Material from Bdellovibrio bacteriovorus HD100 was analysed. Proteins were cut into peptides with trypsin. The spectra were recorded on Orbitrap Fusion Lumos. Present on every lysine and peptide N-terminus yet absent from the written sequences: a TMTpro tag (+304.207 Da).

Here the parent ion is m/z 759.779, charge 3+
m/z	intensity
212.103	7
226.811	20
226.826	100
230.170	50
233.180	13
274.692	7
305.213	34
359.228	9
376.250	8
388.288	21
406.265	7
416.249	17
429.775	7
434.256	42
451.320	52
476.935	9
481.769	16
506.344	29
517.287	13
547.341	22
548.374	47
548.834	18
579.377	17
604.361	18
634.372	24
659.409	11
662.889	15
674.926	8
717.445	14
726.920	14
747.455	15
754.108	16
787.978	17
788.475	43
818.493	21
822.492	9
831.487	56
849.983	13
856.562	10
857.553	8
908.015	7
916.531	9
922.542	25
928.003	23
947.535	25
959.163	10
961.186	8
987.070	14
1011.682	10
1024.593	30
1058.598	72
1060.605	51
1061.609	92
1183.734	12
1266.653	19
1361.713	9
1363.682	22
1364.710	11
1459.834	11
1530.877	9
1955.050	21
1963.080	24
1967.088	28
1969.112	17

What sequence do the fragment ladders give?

The precursor is at m/z 759.779, its charge is 3+, and its neutral mass is 2276.315 Da.

Reading from the C-terminal end, the y series starts at water plus a proton (19.018):
y1 451.320: +432.302 = K(+304.21)
y2 579.377: +128.057 = Q
y3 1011.682: +432.305 = K(+304.21)
y5 1183.734: +172.052 = a mass that would fit D + G
y7 1459.834: +276.100 = a mass that would fit E + F
y8 1530.877: +71.043 = A
From the end of the y ladder to the whole peptide (MH+): 746.45 = residues not identified by this step

b ions read from the N-terminal end; the starting point is a proton (1.007):
b1 434.256: +433.249 = E with the terminal +304.21
b2 547.341: +113.085 = L/I
b3 634.372: +87.031 = S
b4 747.455: +113.083 = L/I
b5 818.493: +71.038 = A
b6 947.535: +129.042 = E
b 1266.653: +319.118 = residues not identified by this step
Taking water and the last b ion from MH+ leaves 992.66 = residues not identified by this step

Joining the ladders at b 947.535 and y 1183.734: 147.06 = F

From these steps alone: ELSLAEF(172.052 Da)KQK. L = Leu or Ile.

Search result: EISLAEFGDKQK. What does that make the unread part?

GD weighs 172.048, for the gap of 172.052.
Whole peptide: calculated 2276.320 Da, measured 2276.315.

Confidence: confident, 99%
Annotated peaks:
- 451.32: y1
- 434.26: b1
- 305.21: whole tag
- 506.34: y3(2+)
- 947.54: b6
- 922.54: y11(2+)
- 634.37: b3
- 547.34: b2
- 818.49: b5
- 1266.65: b9
- 579.38: y2
- 754.11: p-NH3(3+)
- 747.46: b4
- 849.98: b10(2+)
- 1183.73: y5
- 1459.83: y7
- 1011.68: y3
- 822.49: y9(2+)
- 1530.88: y8
- 406.27: a1